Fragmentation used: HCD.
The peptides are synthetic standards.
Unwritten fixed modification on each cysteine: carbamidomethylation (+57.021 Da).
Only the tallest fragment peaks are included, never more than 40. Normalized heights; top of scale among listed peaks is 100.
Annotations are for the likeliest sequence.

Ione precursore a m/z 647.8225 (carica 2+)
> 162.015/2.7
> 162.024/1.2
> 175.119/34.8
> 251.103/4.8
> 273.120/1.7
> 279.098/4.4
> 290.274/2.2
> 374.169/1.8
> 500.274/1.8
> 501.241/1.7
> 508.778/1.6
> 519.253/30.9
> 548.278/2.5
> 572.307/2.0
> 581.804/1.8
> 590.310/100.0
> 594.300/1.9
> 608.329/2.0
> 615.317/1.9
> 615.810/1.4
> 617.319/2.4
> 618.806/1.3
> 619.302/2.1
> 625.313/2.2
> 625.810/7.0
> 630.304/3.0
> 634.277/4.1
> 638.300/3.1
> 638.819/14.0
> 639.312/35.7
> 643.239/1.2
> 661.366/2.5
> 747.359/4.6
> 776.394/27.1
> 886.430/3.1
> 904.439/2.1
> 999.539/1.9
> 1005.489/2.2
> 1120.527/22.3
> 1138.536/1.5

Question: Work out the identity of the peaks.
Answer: 175.119 y1, 519.253 y4, 634.277 y5, 747.359 y6, 508.778 y8 2+, 590.310 y9 2+, 279.098 b2, 548.278 b4, 661.366 b5, 776.394 b6, 904.439 b7, 1005.489 b8, 1120.527 b9, 273.120 y2-NH3, 501.241 y4-H2O, 581.804 y9-NH3 2+, 374.169 b3-H2O, 886.430 b7-H2O, 251.103 a2, 638.819 precursor-H2O 2+, 639.312 precursor-NH3 2+

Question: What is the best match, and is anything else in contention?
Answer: DYLRLDQTDR
ID confidence: 99%

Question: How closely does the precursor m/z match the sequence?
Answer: Theoretical m/z = 647.8229, thus error = -0.7 ppm.

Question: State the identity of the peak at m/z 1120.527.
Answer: The peak at m/z 1120.527 is b9: the first 9 residues (DYLRLDQTD), charge 1+.

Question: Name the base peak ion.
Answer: The peak at m/z 590.310 is the ion y9 2+, which here means the last 9 residues (YLRLDQTDR), charge 2+.

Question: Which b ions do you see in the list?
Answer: b2, b4, b5, b6, b7, b8 and b9.